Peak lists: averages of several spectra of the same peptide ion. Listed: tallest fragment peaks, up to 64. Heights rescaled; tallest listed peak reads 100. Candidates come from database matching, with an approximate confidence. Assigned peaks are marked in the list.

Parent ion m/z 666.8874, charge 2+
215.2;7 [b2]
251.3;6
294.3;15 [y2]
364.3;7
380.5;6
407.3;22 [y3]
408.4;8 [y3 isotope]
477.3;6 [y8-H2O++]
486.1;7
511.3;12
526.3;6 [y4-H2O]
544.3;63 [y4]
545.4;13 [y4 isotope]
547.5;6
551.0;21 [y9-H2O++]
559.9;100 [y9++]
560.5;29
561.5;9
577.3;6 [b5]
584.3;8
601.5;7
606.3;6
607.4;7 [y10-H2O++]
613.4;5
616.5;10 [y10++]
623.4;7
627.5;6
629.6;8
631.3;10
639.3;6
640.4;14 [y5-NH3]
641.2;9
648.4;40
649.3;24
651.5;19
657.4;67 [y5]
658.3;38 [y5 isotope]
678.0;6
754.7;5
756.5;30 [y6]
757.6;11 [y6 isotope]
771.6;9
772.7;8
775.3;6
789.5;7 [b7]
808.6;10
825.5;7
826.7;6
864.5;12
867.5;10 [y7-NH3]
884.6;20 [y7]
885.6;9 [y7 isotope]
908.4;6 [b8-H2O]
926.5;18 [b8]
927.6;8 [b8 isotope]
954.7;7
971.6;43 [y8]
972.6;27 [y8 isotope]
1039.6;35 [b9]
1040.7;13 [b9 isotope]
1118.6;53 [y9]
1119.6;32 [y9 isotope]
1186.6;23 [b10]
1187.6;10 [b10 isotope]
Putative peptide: TLFSQVIHIFK (near certain, 99%)
Modifications: none
Monoisotopic mass: 1331.7602 Da
Share of listed intensity explained: 71%
Backbone bonds with an ion: 10 of 10
Order not shown by the fragments: none

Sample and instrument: The sample originates from Schizosaccharomyces pombe. Frag. method: CID. Low-resolution MS/MS; allow 0.5 m/z on fragment masses.